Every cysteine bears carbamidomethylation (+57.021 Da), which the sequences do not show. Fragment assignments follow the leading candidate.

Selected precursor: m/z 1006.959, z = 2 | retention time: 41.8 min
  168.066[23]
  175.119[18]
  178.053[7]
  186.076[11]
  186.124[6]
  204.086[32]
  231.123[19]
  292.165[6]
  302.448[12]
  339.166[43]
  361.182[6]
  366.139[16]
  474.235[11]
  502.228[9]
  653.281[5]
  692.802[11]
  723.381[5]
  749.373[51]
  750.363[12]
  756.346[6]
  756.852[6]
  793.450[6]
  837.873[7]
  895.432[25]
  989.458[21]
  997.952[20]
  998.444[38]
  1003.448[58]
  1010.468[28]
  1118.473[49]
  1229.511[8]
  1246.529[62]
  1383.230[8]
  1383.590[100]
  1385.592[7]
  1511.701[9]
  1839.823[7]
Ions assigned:
175.119: y1 +R
361.182: y3 +GE
1003.448: y9
1118.473: y10 +D
1246.529: y11 +Q
1383.590: y12 +H
1511.701: y13 +K
756.346: y13++
837.873: y14++ +Y
339.166: b3 +[-17.0265]-QLN
502.228: b4 +Y
895.432: b7 +KHQ
1010.468: b8 +D
1229.511: y11-NH3
749.373: b6-H2O
750.363: b6-NH3
474.235: a4
997.952: precursor-H2O++
998.444: precursor-NH3++
292.165: internal-YK
756.852: y13++ iso1
Candidates, best first:
  [-17.0265]-QLNYKHQDGSYSTFGER - 99%
Formula: C88H125N25O30; Monoisotopic mass: 2011.9024 Da; Share of listed intensity explained: 75%; Bonds covered: 8 of 16; Precursor neutral mass: 2011.903 Da

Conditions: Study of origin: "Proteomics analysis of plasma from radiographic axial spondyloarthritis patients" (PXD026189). Sample: Homo sapiens. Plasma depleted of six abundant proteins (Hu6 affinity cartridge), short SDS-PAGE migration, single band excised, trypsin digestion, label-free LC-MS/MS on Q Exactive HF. Experimental condition: material: depleted plasma; time: baseline; treatment: none (pre-treatment); clinical group: axial spondyloarthritis, responder. The peptides result from digestion with trypsin. Acquisition was done on Q Exactive HF.